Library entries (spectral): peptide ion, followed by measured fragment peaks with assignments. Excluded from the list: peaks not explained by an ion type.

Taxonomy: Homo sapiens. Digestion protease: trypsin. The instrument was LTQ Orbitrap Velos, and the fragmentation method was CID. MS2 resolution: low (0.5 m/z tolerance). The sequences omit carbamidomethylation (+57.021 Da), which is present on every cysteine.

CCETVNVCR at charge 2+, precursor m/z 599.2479
1) 321.2	13% = b2
2) 335.2	24% = y2
3) 434.3	11% = y3
4) 435.3	2% = y3 iso1
5) 450.2	15% = b3
6) 451.2	3% = b3 iso1
7) 533.2	6% = b4-H2O
8) 548.3	50% = y4
9) 549.4	10% = y4 iso1
10) 551.1	10% = b4
11) 552.2	2% = b4 iso1
12) 590.5	100% = precursor-H2O^2
13) 632.3	12% = b5-H2O
14) 633.4	4% = b5-H2O iso1
15) 647.4	29% = y5
16) 648.5	6% = y5 iso1
17) 650.3	6% = b5
18) 746.4	2% = b6-H2O
19) 747.4	2% = b6-NH3
20) 748.5	35% = y6
21) 749.4	12% = y6 iso1
22) 764.5	2% = b6
23) 845.4	3% = b7-H2O
24) 846.4	9% = b7-NH3
25) 847.3	3% = b7-NH3 iso1
26) 859.5	4% = y7-H2O
27) 863.3	6% = b7
28) 877.5	34% = y7
29) 878.4	14% = y7 iso1
30) 1006.4	2% = b8-NH3
31) 1023.5	2% = b8
32) 1037.5	2% = y8
Confidence: 99%